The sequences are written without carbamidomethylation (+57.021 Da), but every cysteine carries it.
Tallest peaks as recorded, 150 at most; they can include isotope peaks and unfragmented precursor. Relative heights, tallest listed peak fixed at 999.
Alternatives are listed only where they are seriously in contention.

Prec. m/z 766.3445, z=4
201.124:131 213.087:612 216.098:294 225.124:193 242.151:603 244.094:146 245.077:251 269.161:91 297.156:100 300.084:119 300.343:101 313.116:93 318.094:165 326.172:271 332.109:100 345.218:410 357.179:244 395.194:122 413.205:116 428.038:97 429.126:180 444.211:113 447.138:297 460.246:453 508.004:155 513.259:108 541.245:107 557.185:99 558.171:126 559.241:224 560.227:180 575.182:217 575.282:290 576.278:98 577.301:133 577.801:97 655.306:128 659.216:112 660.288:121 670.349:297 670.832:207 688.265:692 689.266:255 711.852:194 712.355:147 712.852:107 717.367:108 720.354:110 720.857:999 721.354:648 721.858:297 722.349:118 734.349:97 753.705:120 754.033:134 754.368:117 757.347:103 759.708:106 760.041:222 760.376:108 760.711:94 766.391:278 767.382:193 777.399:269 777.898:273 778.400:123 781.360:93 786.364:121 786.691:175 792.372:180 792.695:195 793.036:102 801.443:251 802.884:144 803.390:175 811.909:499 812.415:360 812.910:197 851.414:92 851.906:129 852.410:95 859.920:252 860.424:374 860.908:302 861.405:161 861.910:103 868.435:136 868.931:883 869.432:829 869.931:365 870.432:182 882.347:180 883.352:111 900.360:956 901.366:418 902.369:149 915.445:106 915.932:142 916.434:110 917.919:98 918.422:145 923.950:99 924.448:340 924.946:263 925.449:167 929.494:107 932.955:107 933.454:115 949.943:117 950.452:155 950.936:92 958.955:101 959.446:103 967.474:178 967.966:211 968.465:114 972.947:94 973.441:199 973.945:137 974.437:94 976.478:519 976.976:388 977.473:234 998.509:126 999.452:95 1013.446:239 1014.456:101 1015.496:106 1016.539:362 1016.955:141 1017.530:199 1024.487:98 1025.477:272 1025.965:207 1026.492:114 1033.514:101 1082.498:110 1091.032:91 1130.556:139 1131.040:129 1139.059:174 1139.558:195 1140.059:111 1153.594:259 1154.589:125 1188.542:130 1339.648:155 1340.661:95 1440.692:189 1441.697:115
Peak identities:
- int. LS, 201.124
- int. PD, 213.087
- int. SQ, 216.098
- b2-NH3, 225.124
- b2, 242.151
- int. QD, 244.094
- int. DE, 245.077
- int. DSD-H2O, 300.084
- int. DSD, 318.094
- int. PDL, 326.172
- int. SDE, 332.109
- y3, 345.218
- b3, 357.179
- int. PDLS, 413.205
- b4, 444.211
- int. DSDE, 447.138
- y4, 460.246
- b5, 559.241
- y5, 575.282
- y10^2, 577.301
- y10^2+i, 577.801
- int. PDLSQN, 655.306
- y6-H2O, 670.349
- y13-H2O^2, 711.852
- y13-H2O^2+i, 712.355
- y13-H2O^2+2i, 712.852
- y13^2, 720.857
- y13^2+i, 721.354
- y13^2+2i, 721.858
- y14^2, 777.399
- y14^2+i, 777.898
- y14^2+2i, 778.400
- y21^3, 792.372
- y7, 801.443
- y15-H3PO4^2, 811.909
- y15-H3PO4^2+i, 812.415
- y15-H3PO4^2+2i, 812.910
- y15-H2O^2, 851.906
- y15-H2O^2+i, 852.410
- y15^2, 860.908
- y15^2+i, 861.405
- y15^2+2i, 861.910
- y16-H3PO4^2, 868.931
- y16-H3PO4^2+i, 869.432
- y16-H3PO4^2+2i, 869.931
- y16-H3PO4^2+3i, 870.432
- b8-H2O, 882.347
- b8-H2O+i, 883.352
- b8, 900.360
- b8+i, 901.366
- b8+2i, 902.369
- y16^2, 917.919
- y16^2+i, 918.422
- y8, 929.494
- y17-H3PO4^2, 932.955
- y17-H3PO4^2+i, 933.454
- y17-H2O^2, 972.947
- y17-NH3^2, 973.441
- y17-NH3^2+i, 973.945
- y18-H3PO4^2, 976.478
- y18-H3PO4^2+i, 976.976
- y18-H3PO4^2+2i, 977.473
- y9-H2O, 998.509
- b9, 1013.446
- b9+i, 1014.456
- y9, 1016.539
- y18-NH3^2, 1016.955
- y18^2, 1025.477
- y21-H3PO4^2, 1139.059
- y21-H3PO4^2+i, 1139.558
- y21-H3PO4^2+2i, 1140.059
- y10, 1153.594
- y10+i, 1154.589
- y12, 1339.648
- y12+i, 1340.661
- y13, 1440.692
- y13+i, 1441.697
Interpretation: IQDSDEPDLSQNS[Phospho]ITGEHSQLLDDGHK[Label:2H(4)]
Reliability: high
Theoretical neutral mass: 3061.3452 Da; Precursor mass error: +1.2 ppm; Matched intensity: 65%; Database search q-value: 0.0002; From protein: Isoform 2 of Solute carrier family 12 member 6 (SLC12A6, Q9UHW9-2); Species: Homo sapiens; Neutral mass: 3061.349 Da

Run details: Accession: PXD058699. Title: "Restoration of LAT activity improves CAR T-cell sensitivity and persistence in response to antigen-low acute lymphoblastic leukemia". The sample was sourced from Homo sapiens. Sample conditions: strain: Jurkat (CD22BBz CAR clone) co-incubated with NALM6; material: cells; time: 15 min co-incubation; extract: phosphopeptides (TiO2 and Fe-NTA enrichment); fraction: high pH fraction 11. The enzyme used for digestion was trypsin. Acquisition details: instrument Q Exactive HF-X, fragmentation HCD.